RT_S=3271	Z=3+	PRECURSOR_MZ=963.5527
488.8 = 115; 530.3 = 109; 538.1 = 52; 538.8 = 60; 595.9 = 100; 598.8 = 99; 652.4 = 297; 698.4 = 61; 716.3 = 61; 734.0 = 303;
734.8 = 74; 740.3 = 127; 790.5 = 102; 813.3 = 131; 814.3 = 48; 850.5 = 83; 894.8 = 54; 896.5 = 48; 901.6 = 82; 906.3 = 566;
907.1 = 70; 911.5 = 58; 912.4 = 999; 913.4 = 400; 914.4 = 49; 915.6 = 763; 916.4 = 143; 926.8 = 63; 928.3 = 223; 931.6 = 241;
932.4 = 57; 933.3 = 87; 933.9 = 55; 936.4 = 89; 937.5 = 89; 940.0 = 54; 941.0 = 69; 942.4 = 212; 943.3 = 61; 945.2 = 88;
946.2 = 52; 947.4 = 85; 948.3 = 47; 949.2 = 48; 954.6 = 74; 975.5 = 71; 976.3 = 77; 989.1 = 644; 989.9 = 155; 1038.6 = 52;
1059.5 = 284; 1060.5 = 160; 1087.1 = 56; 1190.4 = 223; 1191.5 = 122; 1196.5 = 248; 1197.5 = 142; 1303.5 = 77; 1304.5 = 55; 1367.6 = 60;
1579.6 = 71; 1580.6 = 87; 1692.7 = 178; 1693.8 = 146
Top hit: [+229.1629]-NLQLDYVDLYLIHFPVSVK[+229.1629]PG - very high
Modified residues: a TMT 6/10/11-plex tag on the N-terminus and a TMT 6/10/11-plex tag on K19
Calculated mass: 2887.6253 Da
Precursor error: +3.8 ppm
Explained intensity: 70%
Fragment matches: y5 = 716.3; y7 = 912.4; y8 = 1059.5; y9 = 1196.5; y9^2 = 598.8; y13^2 = 850.5; y16^2 = 1038.6; b5 = 813.3; b6 = 976.3; b6^2 = 488.8; b8 = 1190.4; b8^2 = 595.9; b9 = 1303.5; b9^2 = 652.4; b10^2 = 734.0; b11 = 1579.6; b11^2 = 790.5; b12 = 1692.7; b13^2 = 915.6; b14^2 = 989.1; y3 or y8^2 = 530.3; b19^3 or b13-18^2 = 906.3; b5 isotope = 814.3; y7 isotope = 913.4; y8 isotope = 1060.5; b8 isotope = 1191.5; y9 isotope = 1197.5; b9 isotope = 1304.5; b11 isotope = 1580.6; b12 isotope = 1693.8

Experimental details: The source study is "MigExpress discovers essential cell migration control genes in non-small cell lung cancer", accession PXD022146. Organism(s): Homo sapiens. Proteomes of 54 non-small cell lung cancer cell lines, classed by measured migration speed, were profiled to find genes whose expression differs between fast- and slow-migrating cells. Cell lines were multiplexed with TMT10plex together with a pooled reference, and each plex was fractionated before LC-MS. The digestion used trypsin. The instrument was Orbitrap Fusion Lumos, and the fragmentation method was CID. The fragment scans are low resolution (about ±0.5 m/z).